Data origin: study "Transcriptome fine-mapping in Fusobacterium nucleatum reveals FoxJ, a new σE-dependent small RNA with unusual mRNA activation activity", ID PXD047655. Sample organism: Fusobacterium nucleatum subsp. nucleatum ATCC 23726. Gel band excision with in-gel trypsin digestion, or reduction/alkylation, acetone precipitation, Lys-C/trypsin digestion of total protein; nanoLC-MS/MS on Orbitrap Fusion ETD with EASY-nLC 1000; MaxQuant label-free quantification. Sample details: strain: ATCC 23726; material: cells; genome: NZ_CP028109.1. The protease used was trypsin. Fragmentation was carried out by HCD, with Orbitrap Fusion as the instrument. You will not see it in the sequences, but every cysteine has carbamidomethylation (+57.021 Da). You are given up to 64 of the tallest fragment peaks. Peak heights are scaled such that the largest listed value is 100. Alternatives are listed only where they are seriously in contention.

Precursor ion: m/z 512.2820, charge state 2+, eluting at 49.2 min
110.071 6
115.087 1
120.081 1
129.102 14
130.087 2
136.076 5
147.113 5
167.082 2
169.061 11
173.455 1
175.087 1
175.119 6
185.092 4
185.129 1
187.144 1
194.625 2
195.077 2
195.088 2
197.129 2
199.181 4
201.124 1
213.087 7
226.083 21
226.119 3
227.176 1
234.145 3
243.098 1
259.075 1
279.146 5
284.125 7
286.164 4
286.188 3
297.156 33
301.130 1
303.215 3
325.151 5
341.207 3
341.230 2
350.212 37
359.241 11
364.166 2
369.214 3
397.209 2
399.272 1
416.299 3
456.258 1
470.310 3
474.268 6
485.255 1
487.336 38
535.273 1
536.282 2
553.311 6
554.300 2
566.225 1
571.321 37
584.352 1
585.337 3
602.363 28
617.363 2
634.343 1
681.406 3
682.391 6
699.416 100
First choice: AN(-nh3)GVPDAIRK - fair, 75%; or anything else - speculative, 25%
Fragment annotation:
| m/z | ion |
|---|---|
| 147.113 | y1 |
| 303.215 | y2 |
| 416.299 | y3 |
| 487.336 | y4 |
| 602.363 | y5 |
| 699.416 | y6 |
| 350.212 | y6++ |
| 169.061 | b2 |
| 226.083 | b3 |
| 325.151 | b4 |
| 129.102 | y1-H2O |
| 130.087 | y1-NH3 |
| 286.188 | y2-NH3 |
| 399.272 | y3-NH3 |
| 470.310 | y4-NH3 |
| 584.352 | y5-H2O |
| 585.337 | y5-NH3 |
| 681.406 | y6-H2O |
| 682.391 | y6-NH3 |
| 341.207 | y6-H2O++ |
| 297.156 | a4 |
| 185.092 | internal-PD-CO |
| 185.129 | internal-AI |
| 197.129 | internal-VP |
| 213.087 | internal-PD |
| 284.125 | internal-PDA |
| 341.230 | internal-AIR |
| 397.209 | internal-PDAI |
| 456.258 | internal-DAIR |
| 553.311 | internal-PDAIR |